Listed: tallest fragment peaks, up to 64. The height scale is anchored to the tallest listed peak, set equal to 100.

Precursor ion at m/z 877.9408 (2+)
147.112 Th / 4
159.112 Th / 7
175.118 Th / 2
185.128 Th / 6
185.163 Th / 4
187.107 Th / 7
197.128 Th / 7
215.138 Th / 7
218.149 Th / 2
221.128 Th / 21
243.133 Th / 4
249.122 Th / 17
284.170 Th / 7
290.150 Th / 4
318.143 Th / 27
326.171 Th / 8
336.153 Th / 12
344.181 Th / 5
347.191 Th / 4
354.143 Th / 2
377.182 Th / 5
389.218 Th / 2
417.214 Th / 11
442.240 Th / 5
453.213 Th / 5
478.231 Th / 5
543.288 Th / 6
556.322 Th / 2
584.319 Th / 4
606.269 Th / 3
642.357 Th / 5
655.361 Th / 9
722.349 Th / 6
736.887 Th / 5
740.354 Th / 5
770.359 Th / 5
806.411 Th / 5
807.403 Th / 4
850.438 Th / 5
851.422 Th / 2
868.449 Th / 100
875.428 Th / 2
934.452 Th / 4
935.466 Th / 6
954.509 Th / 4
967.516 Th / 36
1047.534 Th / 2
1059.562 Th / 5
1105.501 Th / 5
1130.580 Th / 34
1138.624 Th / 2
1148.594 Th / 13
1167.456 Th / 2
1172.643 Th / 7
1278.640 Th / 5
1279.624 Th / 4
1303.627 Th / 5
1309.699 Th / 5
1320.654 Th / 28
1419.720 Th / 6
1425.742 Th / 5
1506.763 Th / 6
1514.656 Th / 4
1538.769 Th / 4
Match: TFSVW[+3.9949]YVPEVTGTHK (0.90)
Modified residues: oxidation to kynurenine on W5 | Monoisotopic mass: 1753.8675 Da | Explained intensity: 69% | Bonds covered: 11 of 14 | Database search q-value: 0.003 | Residues the ladder does not order: T1-F2, P8-E9, G12-T13
Fragment ions: 147.11 is y1+ | 159.11 is int(SV-CO) | 187.11 is int(SV) | 197.13 is int(VP) | 221.13 is a2+ | 249.12 is b2+ | 284.17 is y2+ | 290.15 is int(VW[+3.9949]) | 318.14 is b3-H2O+ | 326.17 is int(VPE) | 336.15 is b3+ | 354.14 is int(W[+3.9949]Y) | 377.18 is int(SVW[+3.9949]) | 417.21 is b4-H2O+ | 442.24 is y4+ | 453.21 is int(VW[+3.9949]Y) | 543.29 is y5+ | 642.36 is y6+ | 850.44 is y8-H2O+ | 851.42 is y8-NH3+ | 868.45 is y8+ | 967.52 is y9+ | 1130.58 is y10+ | 1303.63 is y11-NH3+ | 1320.65 is y11+ | 1419.72 is y12+ | 1506.76 is y13+

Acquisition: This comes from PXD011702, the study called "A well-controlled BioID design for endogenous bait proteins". The biological source of the sample is Homo sapiens. The sample: strain: HCT116; material: cells; treatment: doxorubicin and biotin; dose: doxorubicin 1 µM; biotin 50 µM; time: 24 h; medium: McCoy's 5A with dialyzed FBS; extract: streptavidin enrichment of biotinylated proteins. Digestion: trypsin. The data come from Q Exactive. Where isotope peaks gave a fragment's charge, it was converted to its singly charged m/z.